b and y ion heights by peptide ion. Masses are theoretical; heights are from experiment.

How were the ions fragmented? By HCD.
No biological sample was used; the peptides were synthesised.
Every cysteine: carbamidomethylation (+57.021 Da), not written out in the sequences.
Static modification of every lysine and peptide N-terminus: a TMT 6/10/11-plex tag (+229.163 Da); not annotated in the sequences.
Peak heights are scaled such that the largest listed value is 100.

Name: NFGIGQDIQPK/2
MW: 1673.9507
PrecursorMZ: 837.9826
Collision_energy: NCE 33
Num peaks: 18
344.213 22 b1
376.276 8 y1
473.328 100 y2
491.282 14 b2
548.303 17 b3
601.387 11 y3
661.387 19 b4
714.471 19 y4
718.409 6 b5
846.467 7 b6
957.557 2 y6
961.494 30 b7
1014.578 12 y7
1074.578 10 b8
1127.662 2 y8
1184.684 5 y9
1202.637 20 b9
1331.752 4 y10

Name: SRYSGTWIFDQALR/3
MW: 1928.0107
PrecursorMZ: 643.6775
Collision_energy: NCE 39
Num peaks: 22
175.119 100 y1
237.155 10 b2++
288.203 7 y2
359.240 7 y3
375.201 3 y6++
390.714 6 b5++
441.238 11 b6++
473.303 5 b2
487.299 71 y4
534.277 40 b7++
575.306 5 y9++
590.819 31 b8++
602.326 28 y5
664.353 17 b9++
721.867 58 b10++
749.394 60 y6
785.896 23 b11++
821.415 8 b12++
862.478 20 y7
881.468 7 b6
1048.557 7 y8
1067.547 7 b7

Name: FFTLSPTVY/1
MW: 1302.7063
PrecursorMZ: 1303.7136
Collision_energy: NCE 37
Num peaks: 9
182.081 1 y1
281.150 2 y2
377.239 62 b1
479.250 2 y4
524.307 66 b2
625.355 100 b3
738.439 36 b4
825.471 25 b5
1023.571 3 b7

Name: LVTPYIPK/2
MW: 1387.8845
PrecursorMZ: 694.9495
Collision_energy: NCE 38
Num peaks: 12
343.254 54 b1
376.276 8 y1
442.323 35 b2
473.328 100 y2
543.370 23 b3
586.413 6 y3
749.476 1 y4
803.486 9 b5
846.529 12 y5
916.570 7 b6
947.576 4 y6
1046.645 2 y7

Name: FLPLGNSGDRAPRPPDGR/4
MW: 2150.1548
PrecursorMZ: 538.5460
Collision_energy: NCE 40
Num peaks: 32
175.119 16 y1
232.140 77 y2
271.140 5 y5++
341.193 18 y9+++
347.167 2 y3
377.239 38 b1
397.717 4 y7++
427.553 2 y12+++
433.236 6 y8++
444.220 8 y4
484.575 1 y14+++
490.323 100 b2
511.286 3 y9++
537.637 6 b13+++
541.273 24 y5
554.620 13 y16+++
587.375 1 b3
592.315 5 y17+++
640.681 11 b16+++
643.856 3 b10++
659.688 1 b17+++
679.375 2 b11++
697.848 2 y13++
700.460 6 b4
726.359 2 y14++
727.901 3 b12++
757.481 8 b5
794.427 1 y7
831.427 5 y16++
865.464 1 y8
871.524 1 b6
1130.604 3 b9

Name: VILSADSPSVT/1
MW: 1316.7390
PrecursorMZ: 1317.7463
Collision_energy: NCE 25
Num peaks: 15
329.239 12 b1
403.219 6 y4
442.323 21 b2
490.251 2 y5
555.407 32 b3
642.439 23 b4
713.476 22 b5
763.347 2 y8
828.503 100 b6
876.431 3 y9
915.535 97 b7
989.515 3 y10
1012.588 3 b8
1099.620 15 b9
1198.688 55 b10

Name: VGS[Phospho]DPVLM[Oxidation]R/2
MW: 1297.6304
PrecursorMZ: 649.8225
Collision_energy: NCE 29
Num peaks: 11
175.119 23 y1
322.154 5 y2
329.239 16 b1
386.260 4 b2
435.238 3 y3
553.258 2 b3
631.360 100 y5
668.285 71 b4
746.387 9 y6
864.407 6 b6
977.491 5 b7